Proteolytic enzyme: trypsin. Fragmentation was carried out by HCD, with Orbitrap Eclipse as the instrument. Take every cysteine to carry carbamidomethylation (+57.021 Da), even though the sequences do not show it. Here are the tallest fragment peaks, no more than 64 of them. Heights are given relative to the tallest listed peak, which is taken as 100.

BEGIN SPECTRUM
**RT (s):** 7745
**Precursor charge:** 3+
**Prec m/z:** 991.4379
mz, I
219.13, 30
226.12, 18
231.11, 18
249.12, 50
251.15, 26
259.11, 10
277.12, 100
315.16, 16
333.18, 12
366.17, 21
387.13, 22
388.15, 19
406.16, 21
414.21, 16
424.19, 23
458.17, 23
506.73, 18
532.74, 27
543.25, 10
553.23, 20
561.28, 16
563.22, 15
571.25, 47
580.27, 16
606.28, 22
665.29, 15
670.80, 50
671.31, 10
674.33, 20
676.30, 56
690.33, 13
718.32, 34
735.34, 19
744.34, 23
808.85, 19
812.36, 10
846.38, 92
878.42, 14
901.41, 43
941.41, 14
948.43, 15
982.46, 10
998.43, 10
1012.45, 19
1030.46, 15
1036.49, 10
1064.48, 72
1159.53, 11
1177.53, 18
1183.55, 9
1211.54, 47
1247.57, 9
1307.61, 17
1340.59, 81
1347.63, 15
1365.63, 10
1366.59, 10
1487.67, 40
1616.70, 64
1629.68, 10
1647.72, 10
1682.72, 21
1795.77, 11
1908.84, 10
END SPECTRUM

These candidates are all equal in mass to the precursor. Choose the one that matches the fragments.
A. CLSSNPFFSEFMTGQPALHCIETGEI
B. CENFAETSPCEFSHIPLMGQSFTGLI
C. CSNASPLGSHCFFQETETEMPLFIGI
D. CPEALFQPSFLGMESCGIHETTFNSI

D
b and y ions matched to peaks: 0 for A, 0 for B, 0 for C and 14 for D.

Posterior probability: 99%
Peak identities:
| m/z | ion |
|---|---|
| 219.13 | y2 +SI |
| 333.18 | y3 +N |
| 948.43 | y8 |
| 1365.63 | y12 |
| 1682.72 | y15 +GME |
| 1795.77 | y16 +L |
| 387.13 | b3 +CPE |
| 458.17 | b4 +A |
| 571.25 | b5 +L |
| 718.32 | b6 +F |
| 846.38 | b7 +Q |
| 1030.46 | b9 +PS |
| 1177.53 | b10 +F |
| 1347.63 | b12 +LG |
| 315.16 | y3-H2O |
| 1012.45 | b9-H2O |
| 1159.53 | b10-H2O |
| 690.33 | a6 |